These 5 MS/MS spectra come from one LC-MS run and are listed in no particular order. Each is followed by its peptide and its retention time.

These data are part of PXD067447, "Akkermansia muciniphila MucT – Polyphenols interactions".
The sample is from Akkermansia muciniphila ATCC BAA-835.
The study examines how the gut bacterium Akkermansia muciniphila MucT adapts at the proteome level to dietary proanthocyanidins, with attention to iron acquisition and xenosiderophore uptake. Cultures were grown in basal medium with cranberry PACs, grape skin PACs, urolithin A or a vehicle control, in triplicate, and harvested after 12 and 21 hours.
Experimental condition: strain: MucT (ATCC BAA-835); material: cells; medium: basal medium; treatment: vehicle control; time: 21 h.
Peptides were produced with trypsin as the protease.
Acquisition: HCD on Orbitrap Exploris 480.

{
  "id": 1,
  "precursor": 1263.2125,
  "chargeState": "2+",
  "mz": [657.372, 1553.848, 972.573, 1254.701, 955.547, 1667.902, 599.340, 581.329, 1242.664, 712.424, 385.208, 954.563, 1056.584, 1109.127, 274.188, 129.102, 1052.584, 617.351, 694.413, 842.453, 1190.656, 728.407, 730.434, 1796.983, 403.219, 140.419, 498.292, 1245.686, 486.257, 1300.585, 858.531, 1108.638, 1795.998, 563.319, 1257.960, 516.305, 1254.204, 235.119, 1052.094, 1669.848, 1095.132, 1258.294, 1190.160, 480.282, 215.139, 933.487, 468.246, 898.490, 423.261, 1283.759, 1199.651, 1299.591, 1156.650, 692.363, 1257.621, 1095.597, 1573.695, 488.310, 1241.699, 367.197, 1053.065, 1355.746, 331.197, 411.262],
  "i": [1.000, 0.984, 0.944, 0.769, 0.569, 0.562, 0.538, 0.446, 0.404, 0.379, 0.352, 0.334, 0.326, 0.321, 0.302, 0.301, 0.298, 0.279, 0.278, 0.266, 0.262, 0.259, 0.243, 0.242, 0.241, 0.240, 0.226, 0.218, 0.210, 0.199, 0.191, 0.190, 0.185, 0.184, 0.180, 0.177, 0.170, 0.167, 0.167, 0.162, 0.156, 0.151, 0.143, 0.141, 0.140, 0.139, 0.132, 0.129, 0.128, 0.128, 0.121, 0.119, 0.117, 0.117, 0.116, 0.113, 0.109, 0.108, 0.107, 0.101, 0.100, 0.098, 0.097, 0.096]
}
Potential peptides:
1. ITSTLTLKNPTLWTLNAPHLYK (prob. 0.99)
Annotation:
| m/z | ion |
|---|---|
| 657.372 | y5 |
| 1553.848 | y13 |
| 972.573 | b9 |
| 1254.701 | parent-NH3 2+ |
| 955.547 | y8 |
| 1667.902 | y14 |
| 599.340 | b6-H2O |
| 1242.664 | y10 |
| 712.424 | b7-H2O |
| 385.208 | b4-H2O |
| 954.563 | b9-H2O |
| 1056.584 | y9 |
| 129.102 | y1-H2O |
| 617.351 | b6 |
| 842.453 | y7 |
| 1190.656 | b21 2+ isotope |
| 728.407 | y6 |
| 730.434 | b7 |
| 403.219 | b4 |
| 498.292 | b5-H2O |
| 858.531 | b8 |
| 1108.638 | b20 2+ |
| 1795.998 | y15 |
| 516.305 | b5 |
| 1254.204 | parent-H2O 2+ |
| 235.119 | internal-PH |
| 1052.094 | b19 2+ |
| 1190.160 | b21 2+ |
| 215.139 | b2 |
| 898.490 | y15 2+ |
| 423.261 | y3 |
| 1283.759 | b12 |
| 488.310 | a5 |
| 1355.746 | y11 |
Retention time: 34.4 min

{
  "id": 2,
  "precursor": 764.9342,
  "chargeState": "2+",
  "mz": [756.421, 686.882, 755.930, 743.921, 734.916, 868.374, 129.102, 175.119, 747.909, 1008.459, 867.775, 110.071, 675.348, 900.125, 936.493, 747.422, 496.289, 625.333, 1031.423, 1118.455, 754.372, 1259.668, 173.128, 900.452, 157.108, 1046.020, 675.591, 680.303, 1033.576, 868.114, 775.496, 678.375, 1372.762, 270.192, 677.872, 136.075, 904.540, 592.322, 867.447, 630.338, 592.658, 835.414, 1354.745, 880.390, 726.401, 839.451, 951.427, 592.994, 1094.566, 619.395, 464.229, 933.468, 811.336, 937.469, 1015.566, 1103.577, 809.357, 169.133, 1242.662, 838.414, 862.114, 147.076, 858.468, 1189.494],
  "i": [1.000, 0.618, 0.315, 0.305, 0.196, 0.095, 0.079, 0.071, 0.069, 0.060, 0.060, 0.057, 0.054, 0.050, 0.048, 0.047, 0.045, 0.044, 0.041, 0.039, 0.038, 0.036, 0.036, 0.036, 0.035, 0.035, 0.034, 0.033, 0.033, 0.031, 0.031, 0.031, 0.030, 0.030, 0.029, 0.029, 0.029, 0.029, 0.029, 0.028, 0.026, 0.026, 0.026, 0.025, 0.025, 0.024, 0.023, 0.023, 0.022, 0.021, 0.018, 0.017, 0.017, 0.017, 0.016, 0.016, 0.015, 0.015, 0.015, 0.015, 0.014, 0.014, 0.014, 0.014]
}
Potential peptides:
1. RIPEEERFALLR (prob. 0.99)
Annotation:
| m/z | ion |
|---|---|
| 756.421 | parent-NH3 2+ |
| 686.882 | y11 2+ |
| 755.930 | parent-H2O 2+ |
| 175.119 | y1 |
| 496.289 | b4 |
| 625.333 | b5 |
| 754.372 | b6 |
| 1259.668 | y10 |
| 157.108 | y1-H2O |
| 1033.576 | y8 |
| 775.496 | y6 |
| 678.375 | y11-NH3 2+ |
| 1372.762 | y11 |
| 270.192 | b2 |
| 677.872 | b11 2+ |
| 904.540 | y7 |
| 630.338 | y10 2+ |
| 1354.745 | b11 |
| 619.395 | y5 |
| 1015.566 | y8-H2O |
| 1242.662 | y10-NH3 |
Another precursor seems to contribute: TLHPDNMAAGPASYGMTDTMGR (3+), giving y4 464.229, y6 680.303, b7 809.357, b10 1008.459, y9 1031.423, y10 1118.455, y11 1189.494
Retention time: 25.0 min

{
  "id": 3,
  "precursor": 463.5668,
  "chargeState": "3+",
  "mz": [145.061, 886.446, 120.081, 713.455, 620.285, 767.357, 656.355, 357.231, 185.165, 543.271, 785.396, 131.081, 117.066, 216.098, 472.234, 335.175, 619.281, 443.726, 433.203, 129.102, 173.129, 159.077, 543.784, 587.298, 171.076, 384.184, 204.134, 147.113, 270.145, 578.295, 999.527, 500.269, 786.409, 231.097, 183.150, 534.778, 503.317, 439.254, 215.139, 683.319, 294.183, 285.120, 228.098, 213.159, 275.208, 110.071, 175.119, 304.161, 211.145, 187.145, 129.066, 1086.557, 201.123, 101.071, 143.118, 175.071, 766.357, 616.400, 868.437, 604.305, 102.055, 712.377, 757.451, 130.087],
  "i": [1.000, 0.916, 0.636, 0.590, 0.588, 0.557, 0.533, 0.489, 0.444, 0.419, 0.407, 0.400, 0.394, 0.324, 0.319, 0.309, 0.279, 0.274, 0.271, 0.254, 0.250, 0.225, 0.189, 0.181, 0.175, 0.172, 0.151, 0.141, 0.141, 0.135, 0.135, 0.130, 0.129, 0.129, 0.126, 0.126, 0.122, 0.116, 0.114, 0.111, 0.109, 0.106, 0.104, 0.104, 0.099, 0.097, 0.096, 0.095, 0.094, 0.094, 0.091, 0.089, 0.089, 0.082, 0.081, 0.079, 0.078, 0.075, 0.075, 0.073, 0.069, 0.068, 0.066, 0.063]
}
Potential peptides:
1. SGASSLTELAHMGK (prob. 0.99)
Annotation:
| m/z | ion |
|---|---|
| 145.061 | b2 |
| 886.446 | y8 |
| 656.355 | y6 |
| 543.271 | y5 |
| 785.396 | y7 |
| 131.081 | internal-AS-CO |
| 117.066 | a2 |
| 216.098 | b3 |
| 472.234 | y4 |
| 335.175 | y3 |
| 443.726 | y8 2+ |
| 129.102 | y1-H2O |
| 173.129 | internal-SL-CO |
| 159.077 | internal-AS |
| 543.784 | y10 2+ |
| 587.298 | y11 2+ |
| 204.134 | y2 |
| 147.113 | y1 |
| 578.295 | y11-H2O 2+ |
| 999.527 | y9 |
| 500.269 | y9 2+ |
| 231.097 | internal-TE |
| 534.778 | y10-H2O 2+ |
| 215.139 | internal-LT |
| 285.120 | b4-H2O |
| 110.071 | Imm-H |
| 187.145 | internal-LT-CO |
| 129.066 | internal-GA |
| 1086.557 | y10 |
| 201.123 | internal-SL |
| 101.071 | internal-GA-CO |
| 175.071 | internal-SS |
| 868.437 | y8-H2O |
| 102.055 | Imm-E |
| 130.087 | y1-NH3 |
Retention time: 25.2 min

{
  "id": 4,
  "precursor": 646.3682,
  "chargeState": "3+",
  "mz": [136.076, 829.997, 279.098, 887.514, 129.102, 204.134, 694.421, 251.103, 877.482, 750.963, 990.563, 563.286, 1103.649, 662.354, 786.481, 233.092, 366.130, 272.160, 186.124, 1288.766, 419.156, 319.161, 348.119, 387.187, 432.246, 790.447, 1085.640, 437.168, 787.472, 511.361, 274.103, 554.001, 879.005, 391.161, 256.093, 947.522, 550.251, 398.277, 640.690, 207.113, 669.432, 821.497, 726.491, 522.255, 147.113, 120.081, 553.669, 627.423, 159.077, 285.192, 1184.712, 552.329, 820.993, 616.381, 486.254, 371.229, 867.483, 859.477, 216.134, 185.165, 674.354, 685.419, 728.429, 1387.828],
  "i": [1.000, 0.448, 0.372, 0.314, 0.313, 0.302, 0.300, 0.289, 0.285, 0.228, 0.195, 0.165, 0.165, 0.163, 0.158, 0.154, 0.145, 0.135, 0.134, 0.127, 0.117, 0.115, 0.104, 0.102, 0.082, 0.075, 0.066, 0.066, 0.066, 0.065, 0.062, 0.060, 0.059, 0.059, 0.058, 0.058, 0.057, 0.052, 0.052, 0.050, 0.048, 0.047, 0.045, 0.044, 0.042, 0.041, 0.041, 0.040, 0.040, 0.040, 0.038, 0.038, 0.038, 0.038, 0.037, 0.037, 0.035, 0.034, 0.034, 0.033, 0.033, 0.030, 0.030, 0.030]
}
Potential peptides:
1. YDSALVGKLISKVMLDGK (prob. 0.99)
Annotation:
| m/z | ion |
|---|---|
| 136.076 | Imm-Y |
| 829.997 | y16 2+ |
| 279.098 | b2 |
| 887.514 | y17 2+ |
| 129.102 | y1-H2O |
| 204.134 | y2 |
| 694.421 | y13 2+ |
| 251.103 | a2 |
| 877.482 | y8 |
| 750.963 | y14 2+ |
| 990.563 | y9 |
| 563.286 | y5 |
| 1103.649 | y10 |
| 662.354 | y6 |
| 786.481 | y15 2+ |
| 366.130 | b3 |
| 272.160 | internal-SAL |
| 186.124 | y2-H2O |
| 1288.766 | y12 |
| 419.156 | b4-H2O |
| 319.161 | y3 |
| 348.119 | b3-H2O |
| 387.187 | internal-DSAL |
| 432.246 | y4 |
| 790.447 | y7 |
| 1085.640 | y10-H2O |
| 437.168 | b4 |
| 274.103 | internal-DSA |
| 554.001 | y16 3+ isotope |
| 879.005 | y17-NH3 2+ |
| 256.093 | internal-DSA-H2O |
| 947.522 | b9 |
| 550.251 | b5 |
| 398.277 | internal-LVGK |
| 640.690 | parent-NH3 3+ |
| 821.497 | y16-H2O 2+ isotope |
| 522.255 | a5 |
| 147.113 | y1 |
| 553.669 | y16 3+ |
| 159.077 | internal-SA |
| 285.192 | internal-VGK |
| 552.329 | y10 2+ |
| 820.993 | y16-H2O 2+ |
| 616.381 | y11 2+ |
| 371.229 | internal-SALV |
| 867.483 | b16 2+ |
| 859.477 | y8-H2O |
| 216.134 | internal-SK |
| 685.419 | y13-H2O 2+ |
| 1387.828 | y13 |
Retention time: 41.9 min

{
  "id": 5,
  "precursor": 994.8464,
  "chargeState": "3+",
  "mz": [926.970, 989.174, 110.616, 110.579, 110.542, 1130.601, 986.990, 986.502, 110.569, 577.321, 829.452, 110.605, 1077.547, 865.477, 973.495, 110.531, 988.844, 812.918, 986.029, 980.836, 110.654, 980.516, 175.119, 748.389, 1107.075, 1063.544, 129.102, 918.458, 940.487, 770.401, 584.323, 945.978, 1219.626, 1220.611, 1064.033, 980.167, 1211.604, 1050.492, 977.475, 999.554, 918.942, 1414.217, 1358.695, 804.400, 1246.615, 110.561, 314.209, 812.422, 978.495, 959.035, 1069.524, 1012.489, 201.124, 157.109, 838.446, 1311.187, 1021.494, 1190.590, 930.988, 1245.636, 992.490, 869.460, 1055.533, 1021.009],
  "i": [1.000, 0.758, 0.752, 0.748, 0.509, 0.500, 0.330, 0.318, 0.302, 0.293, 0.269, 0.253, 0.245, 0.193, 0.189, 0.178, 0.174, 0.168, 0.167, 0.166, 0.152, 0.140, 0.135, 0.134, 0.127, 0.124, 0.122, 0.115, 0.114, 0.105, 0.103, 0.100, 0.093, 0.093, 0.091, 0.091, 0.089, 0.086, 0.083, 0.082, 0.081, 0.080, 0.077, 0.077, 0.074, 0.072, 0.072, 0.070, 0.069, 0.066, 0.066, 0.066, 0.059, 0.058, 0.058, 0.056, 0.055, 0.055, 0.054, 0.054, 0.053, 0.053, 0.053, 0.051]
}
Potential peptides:
1. RALHYEIQRQAEELDMGIPQIQSTR (prob. 0.99)
Annotation:
| m/z | ion |
|---|---|
| 926.970 | b15 2+ |
| 989.174 | parent-NH3 3+ |
| 1130.601 | y10 |
| 986.502 | y17 2+ |
| 829.452 | y7 |
| 1077.547 | b18 2+ |
| 865.477 | b7-H2O |
| 988.844 | parent-H2O 3+ |
| 812.918 | b13 2+ |
| 175.119 | y1 |
| 748.389 | b12 2+ |
| 1107.075 | y19 2+ |
| 918.458 | b15-NH3 2+ |
| 770.401 | b6 |
| 584.323 | b9 2+ |
| 977.475 | y17-H2O 2+ |
| 999.554 | y9 |
| 1358.695 | y12 |
| 804.400 | b13-NH3 2+ |
| 1246.615 | b21 2+ |
| 812.422 | y7-NH3 |
| 1012.489 | b17-NH3 2+ |
| 157.109 | y1-H2O |
| 1245.636 | y11 |
| 992.490 | b16 2+ |
| 869.460 | b14 2+ |
| 1021.009 | b17 2+ |
Retention time: 28.4 min